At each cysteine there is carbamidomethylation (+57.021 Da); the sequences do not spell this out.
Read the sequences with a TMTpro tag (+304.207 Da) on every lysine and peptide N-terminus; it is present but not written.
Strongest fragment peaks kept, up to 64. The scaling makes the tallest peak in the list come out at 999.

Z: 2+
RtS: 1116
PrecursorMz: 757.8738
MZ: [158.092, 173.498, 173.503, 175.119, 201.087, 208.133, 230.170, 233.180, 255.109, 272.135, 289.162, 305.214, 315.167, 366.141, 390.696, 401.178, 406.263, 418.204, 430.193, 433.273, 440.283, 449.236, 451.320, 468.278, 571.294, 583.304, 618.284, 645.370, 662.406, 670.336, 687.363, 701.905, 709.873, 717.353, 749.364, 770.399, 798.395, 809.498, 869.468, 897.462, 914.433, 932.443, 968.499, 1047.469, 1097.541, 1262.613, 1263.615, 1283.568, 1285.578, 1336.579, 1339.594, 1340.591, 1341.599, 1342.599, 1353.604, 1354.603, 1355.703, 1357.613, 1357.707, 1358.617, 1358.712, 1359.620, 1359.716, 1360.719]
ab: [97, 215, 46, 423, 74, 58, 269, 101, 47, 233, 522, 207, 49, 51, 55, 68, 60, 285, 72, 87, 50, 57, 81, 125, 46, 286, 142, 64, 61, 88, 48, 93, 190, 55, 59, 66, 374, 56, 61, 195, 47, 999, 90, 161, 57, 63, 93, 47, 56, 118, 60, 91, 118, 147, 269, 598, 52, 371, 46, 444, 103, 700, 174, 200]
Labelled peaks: 175.119: y1, 289.162: y2, 418.204: y3, 618.284: y5, 717.353: y6, 932.443: y8, 1047.469: y9, 468.278: b1, 583.304: b2, 670.336: b3, 798.395: b4, 897.462: b5, 968.499: b6, 1097.541: b7, 158.092: y1-NH3, 272.135: y2-NH3, 401.178: y3-NH3, 914.433: y8-H2O, 440.283: a1, 770.399: a4, 869.468: a5, 749.364: parent-NH3²⁺, 201.087: int(AE), 315.167: int(SQV), 430.193: int(DSQV), 305.214: whole tag
Candidate sequences: {"YDSQVAEENR": "99%"}
Formula: C57[13C]7H100N16[15N]2O24 | Theoretical neutral mass: 1513.7333 Da | Precursor error: -0.2 ppm | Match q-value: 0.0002 | Species: Rattus norvegicus | Measured neutral mass: 1513.733 Da

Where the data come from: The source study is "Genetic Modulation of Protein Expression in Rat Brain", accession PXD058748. Material from Rattus norvegicus was analysed. Conditions of this sample: material: whole brain. The digest was prepared with trypsin. Instrument and fragmentation method: Orbitrap Fusion, HCD.